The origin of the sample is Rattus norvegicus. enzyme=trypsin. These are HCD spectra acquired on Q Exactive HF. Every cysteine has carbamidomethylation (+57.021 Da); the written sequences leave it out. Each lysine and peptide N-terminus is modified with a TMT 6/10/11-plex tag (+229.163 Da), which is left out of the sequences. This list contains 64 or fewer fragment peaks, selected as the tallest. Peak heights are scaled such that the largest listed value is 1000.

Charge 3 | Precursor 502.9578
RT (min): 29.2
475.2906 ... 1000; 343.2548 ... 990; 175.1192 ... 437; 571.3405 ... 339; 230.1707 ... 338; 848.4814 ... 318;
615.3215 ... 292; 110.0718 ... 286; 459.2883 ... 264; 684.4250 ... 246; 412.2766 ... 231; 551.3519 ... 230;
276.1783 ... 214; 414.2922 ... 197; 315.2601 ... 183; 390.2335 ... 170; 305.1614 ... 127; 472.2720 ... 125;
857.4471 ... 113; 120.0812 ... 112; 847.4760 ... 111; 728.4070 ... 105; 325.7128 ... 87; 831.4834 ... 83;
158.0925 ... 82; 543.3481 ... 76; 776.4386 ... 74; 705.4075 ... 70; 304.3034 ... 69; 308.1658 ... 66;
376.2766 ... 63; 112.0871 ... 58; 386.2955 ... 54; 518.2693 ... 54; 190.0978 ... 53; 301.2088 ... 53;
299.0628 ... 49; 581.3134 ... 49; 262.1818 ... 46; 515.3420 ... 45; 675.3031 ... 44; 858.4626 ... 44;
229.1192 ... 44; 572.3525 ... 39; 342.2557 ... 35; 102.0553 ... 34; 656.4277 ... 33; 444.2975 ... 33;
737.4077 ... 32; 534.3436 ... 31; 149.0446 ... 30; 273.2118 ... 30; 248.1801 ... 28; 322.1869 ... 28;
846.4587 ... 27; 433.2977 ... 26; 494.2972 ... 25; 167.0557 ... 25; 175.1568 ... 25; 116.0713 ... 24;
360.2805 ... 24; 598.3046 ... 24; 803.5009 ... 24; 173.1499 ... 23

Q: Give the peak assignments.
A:
102.06 imm(E)
110.07 imm(H)
112.09 imm(R-NH3)
158.09 y1-NH3
175.12 y1
230.17 intact tag
273.21 a1
276.18 b3++
301.21 b1
308.17 y5++
325.71 b4++
386.30 a2
390.23 b5++
414.29 b2
518.27 y4
551.35 b3
615.32 y5
728.41 y6
857.45 y7

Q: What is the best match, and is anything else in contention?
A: ALHVELPSQQR - 99%

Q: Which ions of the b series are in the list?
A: b1, b2, b3, b4 and b5.

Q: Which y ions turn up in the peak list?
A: y1, y4, y5, y6 and y7.

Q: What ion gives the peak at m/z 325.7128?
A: m/z 325.7128 is labelled b4++, which refers to the first 4 residues (ALHV), charge 2+.